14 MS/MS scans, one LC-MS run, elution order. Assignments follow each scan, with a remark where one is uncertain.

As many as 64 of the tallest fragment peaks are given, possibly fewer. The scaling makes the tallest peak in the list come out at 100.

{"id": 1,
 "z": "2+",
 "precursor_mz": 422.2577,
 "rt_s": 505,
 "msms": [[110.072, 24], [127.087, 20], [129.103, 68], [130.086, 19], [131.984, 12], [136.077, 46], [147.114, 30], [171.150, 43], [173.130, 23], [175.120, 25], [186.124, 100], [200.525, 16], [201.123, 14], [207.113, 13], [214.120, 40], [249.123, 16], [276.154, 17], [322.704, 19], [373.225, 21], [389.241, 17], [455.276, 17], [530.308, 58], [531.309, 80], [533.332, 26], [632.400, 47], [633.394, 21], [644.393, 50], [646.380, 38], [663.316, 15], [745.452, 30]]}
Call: unidentified
Measured neutral mass: 842.501 Da

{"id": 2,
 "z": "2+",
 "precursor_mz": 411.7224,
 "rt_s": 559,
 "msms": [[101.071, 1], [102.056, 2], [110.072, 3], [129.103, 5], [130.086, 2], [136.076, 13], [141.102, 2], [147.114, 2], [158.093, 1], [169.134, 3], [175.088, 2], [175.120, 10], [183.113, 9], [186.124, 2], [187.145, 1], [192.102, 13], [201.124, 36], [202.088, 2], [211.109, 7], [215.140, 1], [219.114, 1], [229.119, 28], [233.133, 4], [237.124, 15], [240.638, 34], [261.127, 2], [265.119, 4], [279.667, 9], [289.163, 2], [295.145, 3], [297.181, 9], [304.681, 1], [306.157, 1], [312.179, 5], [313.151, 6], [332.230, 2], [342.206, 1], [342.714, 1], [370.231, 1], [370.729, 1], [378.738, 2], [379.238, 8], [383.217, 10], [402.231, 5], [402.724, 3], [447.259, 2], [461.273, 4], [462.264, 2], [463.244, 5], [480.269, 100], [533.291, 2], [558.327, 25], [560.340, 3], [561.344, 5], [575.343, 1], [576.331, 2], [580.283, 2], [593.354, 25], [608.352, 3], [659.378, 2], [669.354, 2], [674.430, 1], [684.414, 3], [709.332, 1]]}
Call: YTPSQVK
Confidence in the match: 65%
Measured neutral mass: 821.430 Da
Matched peaks:
558.327: y5
237.124: a2
136.076: immonium Y
279.667: y5++
129.103: y1-H2O
265.119: b2
461.273: y4
147.114: y1
130.086: y1-NH3
659.378: y6
101.071: immonium Q

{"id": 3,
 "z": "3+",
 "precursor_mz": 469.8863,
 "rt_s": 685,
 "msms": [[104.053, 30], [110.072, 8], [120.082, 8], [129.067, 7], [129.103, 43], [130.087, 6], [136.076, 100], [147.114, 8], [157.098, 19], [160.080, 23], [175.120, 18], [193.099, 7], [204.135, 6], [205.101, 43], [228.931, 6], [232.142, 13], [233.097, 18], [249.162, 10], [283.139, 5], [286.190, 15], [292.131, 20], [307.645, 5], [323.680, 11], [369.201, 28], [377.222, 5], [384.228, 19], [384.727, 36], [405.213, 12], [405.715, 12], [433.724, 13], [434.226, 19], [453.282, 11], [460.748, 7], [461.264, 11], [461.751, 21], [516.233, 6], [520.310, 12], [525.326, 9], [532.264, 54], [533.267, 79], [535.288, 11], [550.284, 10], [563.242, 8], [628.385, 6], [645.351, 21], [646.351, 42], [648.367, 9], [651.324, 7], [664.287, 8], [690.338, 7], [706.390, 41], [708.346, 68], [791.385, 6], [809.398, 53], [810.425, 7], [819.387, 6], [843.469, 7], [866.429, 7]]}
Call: unidentified
Measured neutral mass: 1406.637 Da
Some peaks fit a peptide that may have been co-isolated: AGYLYHGR, charge 2, m/z 468.74; its peaks: b2 129.067, y1 175.120, y2 232.142, b3 292.131, y3 369.201, b4 405.213, y4 532.264, y5 645.351

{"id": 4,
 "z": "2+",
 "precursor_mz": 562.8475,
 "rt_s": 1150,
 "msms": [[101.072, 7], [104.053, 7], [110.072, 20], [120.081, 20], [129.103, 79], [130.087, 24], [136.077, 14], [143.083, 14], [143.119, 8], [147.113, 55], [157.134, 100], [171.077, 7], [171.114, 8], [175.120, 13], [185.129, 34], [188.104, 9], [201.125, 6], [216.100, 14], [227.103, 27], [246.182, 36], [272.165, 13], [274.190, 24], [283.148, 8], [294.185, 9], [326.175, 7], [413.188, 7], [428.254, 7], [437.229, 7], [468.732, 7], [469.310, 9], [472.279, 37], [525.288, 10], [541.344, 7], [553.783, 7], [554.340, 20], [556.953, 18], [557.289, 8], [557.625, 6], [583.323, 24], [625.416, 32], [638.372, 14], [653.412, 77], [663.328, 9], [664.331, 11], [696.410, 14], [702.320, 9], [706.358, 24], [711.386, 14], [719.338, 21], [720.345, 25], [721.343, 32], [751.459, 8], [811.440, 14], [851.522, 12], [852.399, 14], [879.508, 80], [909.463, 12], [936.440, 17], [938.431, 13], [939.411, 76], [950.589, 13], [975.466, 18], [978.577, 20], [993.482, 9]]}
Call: RGVLAGVPEVK
Confidence in the match: 65%
Measured neutral mass: 1123.680 Da
Matched peaks:
879.508: b9
129.103: y1-H2O
653.412: b7
147.113: y1
472.279: y4
246.182: y2
625.416: a7
130.087: y1-NH3
554.340: b6
978.577: b10
326.175: internal-VPE

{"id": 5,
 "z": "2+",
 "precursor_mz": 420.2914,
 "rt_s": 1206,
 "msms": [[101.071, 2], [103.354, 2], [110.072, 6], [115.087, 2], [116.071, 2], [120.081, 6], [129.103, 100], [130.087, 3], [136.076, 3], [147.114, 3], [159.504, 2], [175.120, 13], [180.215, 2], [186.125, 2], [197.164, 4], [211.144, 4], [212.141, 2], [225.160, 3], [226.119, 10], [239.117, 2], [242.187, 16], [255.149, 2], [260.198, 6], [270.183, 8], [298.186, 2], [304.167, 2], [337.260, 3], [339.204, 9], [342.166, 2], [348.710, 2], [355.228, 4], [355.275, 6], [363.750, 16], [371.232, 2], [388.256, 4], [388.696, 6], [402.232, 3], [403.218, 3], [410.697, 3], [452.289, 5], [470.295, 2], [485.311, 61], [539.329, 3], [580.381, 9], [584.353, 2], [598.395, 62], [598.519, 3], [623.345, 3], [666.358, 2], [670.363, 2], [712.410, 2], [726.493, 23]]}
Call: unidentified
Measured neutral mass: 838.568 Da

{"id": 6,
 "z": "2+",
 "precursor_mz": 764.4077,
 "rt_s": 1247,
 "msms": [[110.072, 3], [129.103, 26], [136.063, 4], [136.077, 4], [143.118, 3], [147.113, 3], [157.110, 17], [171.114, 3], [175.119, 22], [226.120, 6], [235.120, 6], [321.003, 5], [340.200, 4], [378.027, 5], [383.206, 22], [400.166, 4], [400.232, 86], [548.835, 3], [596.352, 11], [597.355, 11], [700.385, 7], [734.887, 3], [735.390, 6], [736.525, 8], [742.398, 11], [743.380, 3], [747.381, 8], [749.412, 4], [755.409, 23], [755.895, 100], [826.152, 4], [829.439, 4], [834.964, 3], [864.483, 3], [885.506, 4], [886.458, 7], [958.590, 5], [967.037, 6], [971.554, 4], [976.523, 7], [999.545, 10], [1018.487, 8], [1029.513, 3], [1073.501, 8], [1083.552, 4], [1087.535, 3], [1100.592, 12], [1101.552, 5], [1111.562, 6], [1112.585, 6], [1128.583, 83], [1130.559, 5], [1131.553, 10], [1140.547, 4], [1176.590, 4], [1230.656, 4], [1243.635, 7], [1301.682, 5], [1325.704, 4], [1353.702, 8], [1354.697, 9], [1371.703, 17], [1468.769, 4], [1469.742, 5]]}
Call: unidentified
Measured neutral mass: 1526.801 Da

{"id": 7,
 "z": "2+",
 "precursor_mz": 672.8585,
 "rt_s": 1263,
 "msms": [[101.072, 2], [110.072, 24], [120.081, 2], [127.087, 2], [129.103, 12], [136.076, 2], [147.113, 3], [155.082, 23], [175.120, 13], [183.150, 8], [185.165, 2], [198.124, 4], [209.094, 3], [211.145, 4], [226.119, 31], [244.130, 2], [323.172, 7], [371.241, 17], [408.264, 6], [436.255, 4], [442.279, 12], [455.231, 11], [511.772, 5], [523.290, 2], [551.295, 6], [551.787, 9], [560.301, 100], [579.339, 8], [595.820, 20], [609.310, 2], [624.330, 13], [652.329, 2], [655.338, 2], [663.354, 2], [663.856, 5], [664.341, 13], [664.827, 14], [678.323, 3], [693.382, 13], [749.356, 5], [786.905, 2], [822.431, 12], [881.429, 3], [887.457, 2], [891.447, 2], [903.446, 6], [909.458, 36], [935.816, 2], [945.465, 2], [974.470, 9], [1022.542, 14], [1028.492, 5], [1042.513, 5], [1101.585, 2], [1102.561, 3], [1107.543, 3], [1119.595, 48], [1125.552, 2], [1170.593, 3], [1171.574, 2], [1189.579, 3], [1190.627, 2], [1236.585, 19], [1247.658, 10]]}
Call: not identified
Measured neutral mass: 1343.702 Da

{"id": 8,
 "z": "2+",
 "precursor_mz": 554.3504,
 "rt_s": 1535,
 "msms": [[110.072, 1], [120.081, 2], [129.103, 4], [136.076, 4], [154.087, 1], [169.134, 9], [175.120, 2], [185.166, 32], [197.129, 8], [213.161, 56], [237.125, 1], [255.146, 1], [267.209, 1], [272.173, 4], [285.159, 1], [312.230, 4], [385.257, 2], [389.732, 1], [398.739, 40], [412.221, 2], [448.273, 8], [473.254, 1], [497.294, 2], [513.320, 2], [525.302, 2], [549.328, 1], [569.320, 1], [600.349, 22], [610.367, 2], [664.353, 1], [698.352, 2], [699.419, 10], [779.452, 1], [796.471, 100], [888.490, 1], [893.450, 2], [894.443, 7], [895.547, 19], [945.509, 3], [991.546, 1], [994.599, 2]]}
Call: unassigned
Measured neutral mass: 1106.686 Da

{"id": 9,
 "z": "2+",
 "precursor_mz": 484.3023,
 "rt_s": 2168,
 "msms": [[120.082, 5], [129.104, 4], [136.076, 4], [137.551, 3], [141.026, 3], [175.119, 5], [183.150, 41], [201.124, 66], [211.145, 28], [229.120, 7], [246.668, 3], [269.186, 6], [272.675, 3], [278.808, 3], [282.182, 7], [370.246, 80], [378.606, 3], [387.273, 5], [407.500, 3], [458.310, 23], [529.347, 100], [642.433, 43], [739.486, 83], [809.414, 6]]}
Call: DIPLAAVLR
Confidence in the match: 98%
Bonds covered: 6 of 8 | Measured neutral mass: 966.590 Da
Matched peaks:
529.347: y5
739.486: y7
370.246: y7++
201.124: a2
642.433: y6
183.150: internal-IP-CO
211.145: internal-IP
458.310: y4
229.120: b2
282.182: internal-PLA
175.119: y1
387.273: y3

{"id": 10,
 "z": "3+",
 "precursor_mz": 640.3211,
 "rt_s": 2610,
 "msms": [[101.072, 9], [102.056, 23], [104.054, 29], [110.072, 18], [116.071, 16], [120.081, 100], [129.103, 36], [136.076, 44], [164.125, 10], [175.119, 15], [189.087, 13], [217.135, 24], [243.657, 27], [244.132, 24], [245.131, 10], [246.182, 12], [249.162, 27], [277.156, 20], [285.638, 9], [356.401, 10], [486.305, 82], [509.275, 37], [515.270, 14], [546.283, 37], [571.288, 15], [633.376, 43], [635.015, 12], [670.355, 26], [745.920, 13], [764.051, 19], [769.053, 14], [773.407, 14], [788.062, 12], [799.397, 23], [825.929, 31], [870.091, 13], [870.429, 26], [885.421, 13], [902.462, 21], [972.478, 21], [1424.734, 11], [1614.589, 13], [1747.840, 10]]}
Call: RVDEAVEAFENLWQGR
Confidence in the match: 99%
Bonds covered: 8 of 15 | Measured neutral mass: 1917.941 Da
Matched peaks:
120.081: immonium F
546.283: y4
870.429: b8
670.355: b6
799.397: b7
102.056: immonium E
902.462: y7
175.119: y1
571.288: b5
773.407: y6
885.421: y7-NH3
101.072: immonium Q

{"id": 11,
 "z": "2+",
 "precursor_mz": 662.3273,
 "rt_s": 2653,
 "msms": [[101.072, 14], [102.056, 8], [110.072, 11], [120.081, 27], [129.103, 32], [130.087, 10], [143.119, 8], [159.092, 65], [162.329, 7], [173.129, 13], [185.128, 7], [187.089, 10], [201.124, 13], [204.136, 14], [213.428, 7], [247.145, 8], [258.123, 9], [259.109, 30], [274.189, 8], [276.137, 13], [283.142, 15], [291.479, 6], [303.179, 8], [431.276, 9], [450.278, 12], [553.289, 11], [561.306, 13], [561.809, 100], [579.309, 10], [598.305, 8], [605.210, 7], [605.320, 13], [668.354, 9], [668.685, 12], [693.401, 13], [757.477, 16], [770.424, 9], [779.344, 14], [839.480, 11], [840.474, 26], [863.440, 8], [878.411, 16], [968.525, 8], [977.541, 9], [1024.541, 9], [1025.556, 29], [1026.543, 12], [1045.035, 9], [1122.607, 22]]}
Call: none found
Measured neutral mass: 1322.640 Da

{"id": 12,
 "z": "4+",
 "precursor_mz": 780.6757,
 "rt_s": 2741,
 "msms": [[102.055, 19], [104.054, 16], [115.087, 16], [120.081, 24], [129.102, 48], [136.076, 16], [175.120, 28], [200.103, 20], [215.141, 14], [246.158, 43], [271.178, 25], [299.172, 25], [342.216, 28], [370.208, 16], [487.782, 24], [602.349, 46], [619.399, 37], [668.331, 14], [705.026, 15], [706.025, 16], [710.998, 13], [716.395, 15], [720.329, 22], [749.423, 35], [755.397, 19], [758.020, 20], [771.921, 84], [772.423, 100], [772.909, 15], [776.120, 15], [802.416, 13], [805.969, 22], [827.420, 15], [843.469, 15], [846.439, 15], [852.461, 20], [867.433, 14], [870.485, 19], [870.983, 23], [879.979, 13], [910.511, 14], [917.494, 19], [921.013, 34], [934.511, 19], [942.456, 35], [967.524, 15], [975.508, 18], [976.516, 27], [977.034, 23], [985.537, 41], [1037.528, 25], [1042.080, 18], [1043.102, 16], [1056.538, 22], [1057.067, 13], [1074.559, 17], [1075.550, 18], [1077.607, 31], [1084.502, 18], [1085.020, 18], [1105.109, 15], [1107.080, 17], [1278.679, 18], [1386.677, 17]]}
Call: AAGVAPVDEGIAIDTEIGTLYGIKKIYDAR
Confidence in the match: 90%
Bonds covered: 10 of 29 | Measured neutral mass: 3118.674 Da
Matched peaks:
246.158: y2
749.423: y13++
921.013: y16++
175.120: y1
342.216: a5
271.178: a4
299.172: b4
870.983: y15++ isotope
805.969: y14++
200.103: b3
917.494: y25+++
870.485: y15++
102.055: immonium E
370.208: b5
115.087: a2
136.076: immonium Y
867.433: b10

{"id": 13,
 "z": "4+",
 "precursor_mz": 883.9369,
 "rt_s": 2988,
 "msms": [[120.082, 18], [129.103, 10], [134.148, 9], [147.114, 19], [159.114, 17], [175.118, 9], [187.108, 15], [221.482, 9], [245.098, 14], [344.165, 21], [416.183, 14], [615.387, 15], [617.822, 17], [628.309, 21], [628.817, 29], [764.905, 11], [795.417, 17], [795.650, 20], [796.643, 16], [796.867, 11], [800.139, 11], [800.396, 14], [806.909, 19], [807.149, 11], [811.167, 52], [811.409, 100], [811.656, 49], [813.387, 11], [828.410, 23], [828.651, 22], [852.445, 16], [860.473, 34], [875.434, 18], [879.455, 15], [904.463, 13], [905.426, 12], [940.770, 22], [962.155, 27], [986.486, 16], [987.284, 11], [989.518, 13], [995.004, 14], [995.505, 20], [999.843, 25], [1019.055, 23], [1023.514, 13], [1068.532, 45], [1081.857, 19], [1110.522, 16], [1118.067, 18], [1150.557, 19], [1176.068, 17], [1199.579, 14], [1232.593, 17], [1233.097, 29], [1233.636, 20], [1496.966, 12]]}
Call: no peptide assigned
Measured neutral mass: 3531.718 Da

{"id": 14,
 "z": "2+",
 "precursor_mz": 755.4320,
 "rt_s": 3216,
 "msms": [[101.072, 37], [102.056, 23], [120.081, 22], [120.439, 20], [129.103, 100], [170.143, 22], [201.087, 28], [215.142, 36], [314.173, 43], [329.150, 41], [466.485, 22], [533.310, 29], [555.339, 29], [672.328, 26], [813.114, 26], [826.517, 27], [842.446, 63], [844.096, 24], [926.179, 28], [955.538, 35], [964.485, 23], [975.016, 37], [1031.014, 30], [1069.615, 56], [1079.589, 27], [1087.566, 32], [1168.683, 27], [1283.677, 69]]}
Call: not identified
Measured neutral mass: 1508.849 Da

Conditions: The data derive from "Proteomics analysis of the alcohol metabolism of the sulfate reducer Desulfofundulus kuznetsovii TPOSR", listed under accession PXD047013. In terms of species, the sample is from Desulfofundulus sp. TPOSR. Conditions of this sample: strain: TPOSR (DSM 110707); genome: GCF_011393055.1; material: cells; treatment: lactate (20 mM) as electron donor; time: mid-exponential phase. enzyme=trypsin. For these measurements the instrument was Orbitrap Exploris 480 and fragmentation was done by HCD.